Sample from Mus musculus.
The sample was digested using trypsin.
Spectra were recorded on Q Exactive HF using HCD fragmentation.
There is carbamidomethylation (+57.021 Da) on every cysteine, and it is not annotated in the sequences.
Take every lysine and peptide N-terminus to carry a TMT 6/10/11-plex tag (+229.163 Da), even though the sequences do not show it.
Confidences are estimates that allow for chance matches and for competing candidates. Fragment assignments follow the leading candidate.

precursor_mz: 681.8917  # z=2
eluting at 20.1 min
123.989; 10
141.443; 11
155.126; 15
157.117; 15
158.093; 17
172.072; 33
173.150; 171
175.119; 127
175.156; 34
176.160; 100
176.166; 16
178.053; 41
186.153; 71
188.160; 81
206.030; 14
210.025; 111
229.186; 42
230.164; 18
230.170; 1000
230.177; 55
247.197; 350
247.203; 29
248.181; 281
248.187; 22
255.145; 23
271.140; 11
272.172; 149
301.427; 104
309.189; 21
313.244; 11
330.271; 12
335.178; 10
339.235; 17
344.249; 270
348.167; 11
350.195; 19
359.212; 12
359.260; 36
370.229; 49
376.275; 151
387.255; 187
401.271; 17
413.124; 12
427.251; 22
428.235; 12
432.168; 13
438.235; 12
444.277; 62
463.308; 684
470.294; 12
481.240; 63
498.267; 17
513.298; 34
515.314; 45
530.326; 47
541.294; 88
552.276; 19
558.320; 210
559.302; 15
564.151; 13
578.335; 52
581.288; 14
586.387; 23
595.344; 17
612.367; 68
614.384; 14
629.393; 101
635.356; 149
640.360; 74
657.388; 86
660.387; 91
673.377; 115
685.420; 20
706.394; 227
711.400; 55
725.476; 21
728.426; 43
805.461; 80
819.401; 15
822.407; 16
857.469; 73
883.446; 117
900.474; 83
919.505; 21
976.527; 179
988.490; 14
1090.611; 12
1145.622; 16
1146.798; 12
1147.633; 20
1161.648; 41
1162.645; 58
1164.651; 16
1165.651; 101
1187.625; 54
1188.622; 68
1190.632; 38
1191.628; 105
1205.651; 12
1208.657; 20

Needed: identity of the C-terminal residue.
Lysine, K.

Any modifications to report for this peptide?
Yes, the peptide bears citrullination on R1.

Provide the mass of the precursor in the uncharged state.
With 1.00728 as the proton mass, (m/z − 1.00728) × 2 = 1361.769 Da.

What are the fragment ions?
y1 (376.275) | y2 (463.308) | y3 (578.335) | y4 (635.356) | y5 (706.394) | y6 (805.461) | y7 (919.505) | y8 (976.527) | b1 (387.255) | b2 (444.277) | b3 (558.320) | b4 (657.388) | b5 (728.426) | b7 (900.474) | b2-NH3 (427.251) | b3-NH3 (541.294) | b4-NH3 (640.360) | b5-NH3 (711.400) | b7-NH3 (883.446) | a1 (359.260) | a3 (530.326) | a4 (629.393) | precursor-NH3++ (673.377) | int. GNV (271.140) | cleaved tag (230.170)

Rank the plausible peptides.
R[Deamidated]GNVAGDSK
ID confidence: strong
Next best: -

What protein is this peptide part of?
Elongation factor 1-alpha 1 (Eef1a1, P10126), residues 322 to 330.

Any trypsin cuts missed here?
No missed cleavages.